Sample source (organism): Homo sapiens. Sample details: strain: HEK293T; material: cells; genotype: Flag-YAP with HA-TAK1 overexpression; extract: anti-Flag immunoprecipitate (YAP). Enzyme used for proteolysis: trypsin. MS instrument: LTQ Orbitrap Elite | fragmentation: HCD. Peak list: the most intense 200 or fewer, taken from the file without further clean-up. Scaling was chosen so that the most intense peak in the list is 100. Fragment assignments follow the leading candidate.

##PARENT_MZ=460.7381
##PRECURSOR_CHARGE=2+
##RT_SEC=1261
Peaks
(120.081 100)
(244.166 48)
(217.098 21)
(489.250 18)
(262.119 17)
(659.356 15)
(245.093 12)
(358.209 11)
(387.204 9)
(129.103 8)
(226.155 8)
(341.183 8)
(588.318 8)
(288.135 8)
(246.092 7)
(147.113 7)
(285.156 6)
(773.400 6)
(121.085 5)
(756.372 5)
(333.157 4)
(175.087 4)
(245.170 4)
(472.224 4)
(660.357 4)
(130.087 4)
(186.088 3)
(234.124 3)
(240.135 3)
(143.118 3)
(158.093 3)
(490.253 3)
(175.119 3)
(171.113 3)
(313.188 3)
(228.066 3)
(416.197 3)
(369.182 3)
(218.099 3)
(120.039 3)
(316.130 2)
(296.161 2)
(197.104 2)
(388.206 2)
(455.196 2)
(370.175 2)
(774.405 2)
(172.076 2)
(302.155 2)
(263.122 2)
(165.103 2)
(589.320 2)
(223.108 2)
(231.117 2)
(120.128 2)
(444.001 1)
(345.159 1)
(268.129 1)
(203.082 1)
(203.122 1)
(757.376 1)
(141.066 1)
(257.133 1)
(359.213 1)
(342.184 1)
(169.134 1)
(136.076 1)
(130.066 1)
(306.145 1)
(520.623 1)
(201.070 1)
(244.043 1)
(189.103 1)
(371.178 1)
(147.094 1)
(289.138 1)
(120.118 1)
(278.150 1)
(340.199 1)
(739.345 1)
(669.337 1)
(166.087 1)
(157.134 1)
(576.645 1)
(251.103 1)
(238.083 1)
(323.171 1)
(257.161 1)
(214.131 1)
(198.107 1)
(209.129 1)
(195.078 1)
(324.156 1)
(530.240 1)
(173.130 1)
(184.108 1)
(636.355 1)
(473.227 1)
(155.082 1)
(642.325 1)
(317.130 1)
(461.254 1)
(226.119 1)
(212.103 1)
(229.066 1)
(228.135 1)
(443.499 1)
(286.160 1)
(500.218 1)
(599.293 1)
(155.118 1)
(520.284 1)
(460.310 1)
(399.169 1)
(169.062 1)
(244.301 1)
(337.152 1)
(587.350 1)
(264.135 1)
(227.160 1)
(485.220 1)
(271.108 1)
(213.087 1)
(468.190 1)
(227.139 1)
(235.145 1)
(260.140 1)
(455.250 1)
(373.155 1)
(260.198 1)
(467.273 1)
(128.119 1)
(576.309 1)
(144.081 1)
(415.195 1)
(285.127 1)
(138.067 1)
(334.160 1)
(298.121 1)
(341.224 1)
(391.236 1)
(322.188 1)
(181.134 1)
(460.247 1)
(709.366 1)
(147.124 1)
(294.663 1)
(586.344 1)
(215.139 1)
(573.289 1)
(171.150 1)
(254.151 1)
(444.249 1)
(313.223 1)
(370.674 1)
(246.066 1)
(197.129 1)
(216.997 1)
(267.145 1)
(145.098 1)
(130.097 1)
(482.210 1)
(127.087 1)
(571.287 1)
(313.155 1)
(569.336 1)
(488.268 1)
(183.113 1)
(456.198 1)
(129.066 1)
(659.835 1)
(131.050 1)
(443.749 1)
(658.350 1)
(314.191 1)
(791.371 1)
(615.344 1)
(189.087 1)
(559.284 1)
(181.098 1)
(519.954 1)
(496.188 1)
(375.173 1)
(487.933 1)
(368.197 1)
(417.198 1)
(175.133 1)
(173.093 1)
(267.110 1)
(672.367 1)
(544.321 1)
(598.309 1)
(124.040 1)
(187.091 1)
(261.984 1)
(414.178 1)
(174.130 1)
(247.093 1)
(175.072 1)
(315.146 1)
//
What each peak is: 120.081 (imm F), 121.085 (imm F 13C), 129.103 (y_1-H2O), 130.087 (y_1-NH3), 143.118 (AV-CO internal), 147.113 (y_1), 158.093 (NA-CO internal), 171.113 (AV internal), 184.108 (NP-CO internal), 186.088 (NA internal), 187.091 (NA internal 13C), 203.122 (VM-CO internal), 212.103 (NP internal), 226.155 (y_2-H2O), 227.139 (y_2-NH3), 227.160 (y_2-H2O 13C), 231.117 (VM internal), 234.124 (a_2), 244.166 (y_2), 245.093 (b_2-NH3), 245.170 (y_2 13C), 246.092 (MN internal), 247.093 (MN internal 13C), 262.119 (b_2), 263.122 (b_2 13C), 285.156 (NAV internal), 286.160 (NAV internal 13C), 294.663 (y_5^2), 302.155 (AVM internal), 315.146 (b_3-H2O), 316.130 (b_3-NH3), 317.130 (b_3-NH3 13C), 333.157 (b_3), 334.160 (b_3 13C), 340.199 (y_3-H2O), 341.183 (y_3-NH3), 342.184 (y_3-NH3 13C), 345.159 (VMN internal), 358.209 (y_3), 359.213 (y_3 13C), 387.204 (y_7^2), 415.195 (b_4-NH3), 416.197 (NAVM internal), 417.198 (NAVM internal 13C), 472.224 (y_4-NH3), 473.227 (y_4-NH3 13C), 489.250 (y_4), 490.253 (y_4 13C), 571.287 (y_5-NH3), 588.318 (y_5), 589.320 (y_5 13C), 642.325 (y_6-NH3), 659.356 (y_6), 660.357 (y_6 13C), 756.372 (y_7-NH3), 757.376 (y_7-NH3 13C), 773.400 (y_7), 774.405 (y_7 13C)
Sequences that fit:
1. FNAVMNPK | 99%
Monoisotopic mass: 919.4586 Da
Mass error: +3.3 ppm
Intensity explained: 74%
From protein: Transcriptional coactivator YAP1 (YAP1, P46937)
Measured neutral mass: 919.462 Da
Termini: one end was not made by the enzyme